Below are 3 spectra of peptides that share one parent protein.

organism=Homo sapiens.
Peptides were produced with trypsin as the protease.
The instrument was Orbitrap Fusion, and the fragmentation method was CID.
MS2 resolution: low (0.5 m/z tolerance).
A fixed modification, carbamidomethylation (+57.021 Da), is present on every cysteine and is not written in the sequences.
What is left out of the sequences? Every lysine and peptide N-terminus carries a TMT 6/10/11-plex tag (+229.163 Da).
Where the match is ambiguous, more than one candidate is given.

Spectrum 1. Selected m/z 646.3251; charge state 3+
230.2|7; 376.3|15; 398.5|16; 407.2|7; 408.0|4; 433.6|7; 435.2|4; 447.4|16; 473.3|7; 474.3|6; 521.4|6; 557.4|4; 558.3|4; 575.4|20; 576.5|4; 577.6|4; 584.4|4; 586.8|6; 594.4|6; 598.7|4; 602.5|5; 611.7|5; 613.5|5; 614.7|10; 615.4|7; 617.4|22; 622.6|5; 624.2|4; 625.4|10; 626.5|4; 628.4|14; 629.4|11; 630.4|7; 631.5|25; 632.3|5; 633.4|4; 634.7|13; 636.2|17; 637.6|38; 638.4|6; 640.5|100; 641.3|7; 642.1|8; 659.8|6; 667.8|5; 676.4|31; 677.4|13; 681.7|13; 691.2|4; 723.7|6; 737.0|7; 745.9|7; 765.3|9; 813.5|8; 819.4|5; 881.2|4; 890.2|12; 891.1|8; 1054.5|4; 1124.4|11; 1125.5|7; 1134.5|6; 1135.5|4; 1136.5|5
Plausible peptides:
1) YQDECQAHTQAK [confident]
Assignments: y1 (376.3); y2 (447.4); y3 (575.4); y4 (676.4); y5 (813.5); y8²⁺ (586.8); b2 (521.4); b3 (636.2); b4 (765.3); b7 (1124.4); b8²⁺ (631.5); b9²⁺ (681.7); b10²⁺ (745.9); y3-H2O (557.4); p-H2O³⁺ (640.5); y3 isotope (576.5); y4 isotope (677.4); b7 isotope (1125.5)

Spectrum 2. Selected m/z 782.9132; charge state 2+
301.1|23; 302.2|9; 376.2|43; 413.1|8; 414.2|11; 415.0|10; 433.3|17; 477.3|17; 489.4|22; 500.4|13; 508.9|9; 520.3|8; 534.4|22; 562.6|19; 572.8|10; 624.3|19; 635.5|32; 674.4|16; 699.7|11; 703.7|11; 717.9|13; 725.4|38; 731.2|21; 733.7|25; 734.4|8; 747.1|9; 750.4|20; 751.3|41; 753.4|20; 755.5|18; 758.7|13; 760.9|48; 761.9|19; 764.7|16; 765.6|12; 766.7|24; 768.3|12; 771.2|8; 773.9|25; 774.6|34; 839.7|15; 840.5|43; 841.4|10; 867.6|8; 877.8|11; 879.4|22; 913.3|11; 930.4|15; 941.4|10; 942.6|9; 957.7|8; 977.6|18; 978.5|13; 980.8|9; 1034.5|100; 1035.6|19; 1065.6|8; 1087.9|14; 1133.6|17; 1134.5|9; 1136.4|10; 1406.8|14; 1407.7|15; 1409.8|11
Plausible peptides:
1) AQAWEDCVK [confident]
Assignments: y1 (376.2); y3 (635.5); y4 (750.4); y5 (879.4); y6 (1065.6); y7 (1136.4); b1 (301.1); b3 (500.4); b6 (930.4); b6-NH3 (913.3); p-H2O²⁺ (773.9)

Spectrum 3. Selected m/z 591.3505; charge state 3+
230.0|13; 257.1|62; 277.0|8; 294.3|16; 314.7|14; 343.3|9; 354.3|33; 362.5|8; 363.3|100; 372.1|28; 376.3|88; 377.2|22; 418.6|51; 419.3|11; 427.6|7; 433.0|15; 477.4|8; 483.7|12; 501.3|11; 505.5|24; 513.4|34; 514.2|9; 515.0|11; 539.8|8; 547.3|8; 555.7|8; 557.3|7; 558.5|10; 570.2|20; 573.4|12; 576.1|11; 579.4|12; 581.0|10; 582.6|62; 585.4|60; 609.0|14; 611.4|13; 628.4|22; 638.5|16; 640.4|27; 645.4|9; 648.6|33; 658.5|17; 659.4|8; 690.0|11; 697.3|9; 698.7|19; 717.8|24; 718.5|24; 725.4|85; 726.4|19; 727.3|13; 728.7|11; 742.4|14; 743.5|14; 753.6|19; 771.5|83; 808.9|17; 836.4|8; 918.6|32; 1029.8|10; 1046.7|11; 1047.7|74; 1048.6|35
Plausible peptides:
1) ITLTLFEPDHK [confident]
Assignments: y1 (376.3); y2 (513.4); y2²⁺ (257.1); y3 (628.4); y4 (725.4); y4²⁺ (363.3); y5²⁺ (427.6); y6²⁺ (501.3); y10³⁺ (477.4); b1 (343.3); b3 (557.3); b4 (658.5); b5 (771.5); b6 (918.6); b7 (1047.7); b4-H2O (640.4); b10-H2O²⁺ (690.0); p-H2O³⁺ (585.4); y1 isotope (377.2); y2 isotope (514.2); b4 isotope (659.4); y4 isotope (726.4); b7 isotope (1048.6)

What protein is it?
Ubinuclein-1 (UBN1, Q9NPG3).

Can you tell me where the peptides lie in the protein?
ITLTLFEPDHK (47-57), YQDECQAHTQAK (463-474), AQAWEDCVK (542-550).

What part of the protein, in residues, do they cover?
Together they cover 32 out of 1134 residues (3%).